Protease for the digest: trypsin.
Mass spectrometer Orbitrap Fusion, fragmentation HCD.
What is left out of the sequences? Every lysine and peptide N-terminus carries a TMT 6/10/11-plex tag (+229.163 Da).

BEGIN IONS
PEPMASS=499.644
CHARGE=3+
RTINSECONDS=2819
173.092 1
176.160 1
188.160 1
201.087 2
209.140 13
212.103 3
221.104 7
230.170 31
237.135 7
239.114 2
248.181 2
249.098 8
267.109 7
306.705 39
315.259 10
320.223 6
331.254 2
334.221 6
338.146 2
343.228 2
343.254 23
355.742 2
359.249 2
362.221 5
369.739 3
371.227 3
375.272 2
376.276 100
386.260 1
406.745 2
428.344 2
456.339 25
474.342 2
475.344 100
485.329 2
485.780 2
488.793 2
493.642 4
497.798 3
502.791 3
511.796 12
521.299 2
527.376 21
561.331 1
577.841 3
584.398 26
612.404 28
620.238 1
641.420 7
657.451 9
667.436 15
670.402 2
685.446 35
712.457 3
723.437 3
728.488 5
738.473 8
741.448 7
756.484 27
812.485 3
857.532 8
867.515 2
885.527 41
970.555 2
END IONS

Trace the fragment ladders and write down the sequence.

Charge 3+ and m/z 499.644 put the neutral mass of the precursor at 1495.910 Da.

Stepping through the y ions from the C-terminus, beginning from water plus a proton (19.018):
y1 376.276: +357.258 = K(+229.16)
y2 475.344: +99.068 = V
y3 612.404: +137.060 = H
y4 741.448: +129.044 = E
y5 812.485: +71.037 = A
y7 970.555: +158.070 = a gap that may be A + S, or G + T (this step gives no order)
Step from the last y ion to MH+: 526.36 = unidentified residues

b ladder as read from the N-terminus, with a proton (1.007) as the base:
b1 343.254: +342.247 = L/I with the terminal +229.16
b2 456.339: +113.085 = L/I
b3 527.376: +71.037 = A
b4 584.398: +57.022 = G
b5 685.446: +101.048 = T
b6 756.484: +71.038 = A
b7 885.527: +129.043 = E
Whole peptide (MH+, less water) minus the last b ion: 593.38 = unidentified residues

The peptide that matches is ILAGTAEHVK, with a calculated mass of 1495.913 Da. The mass differences alone cannot distinguish L from I.

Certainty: high, 99%
Fragment matches:
376.28 → y1+
475.34 → y2+
612.40 → y3+
306.71 → y3++
741.45 → y4+
371.23 → y4++
812.49 → y5+
406.75 → y5++
970.56 → y7+
485.78 → y7++
521.30 → y8++
577.84 → y9++
343.25 → b1+
456.34 → b2+
527.38 → b3+
584.40 → b4+
685.45 → b5+
756.48 → b6+
885.53 → b7+
511.80 → b8++
561.33 → b9++
359.25 → y1-NH3+
723.44 → y4-H2O+
362.22 → y4-H2O++
667.44 → b5-H2O+
738.47 → b6-H2O+
867.52 → b7-H2O+
502.79 → b8-H2O++
315.26 → a1+
428.34 → a2+
657.45 → a5+
728.49 → a6+
857.53 → a7+
493.64 → precursor-H2O+++
173.09 → internal TA
201.09 → internal AE
209.14 → internal HV-CO
237.14 → internal HV
239.11 → internal EH-CO
249.10 → internal EH-H2O
267.11 → internal EH
338.15 → internal AEH
230.17 → cleaved tag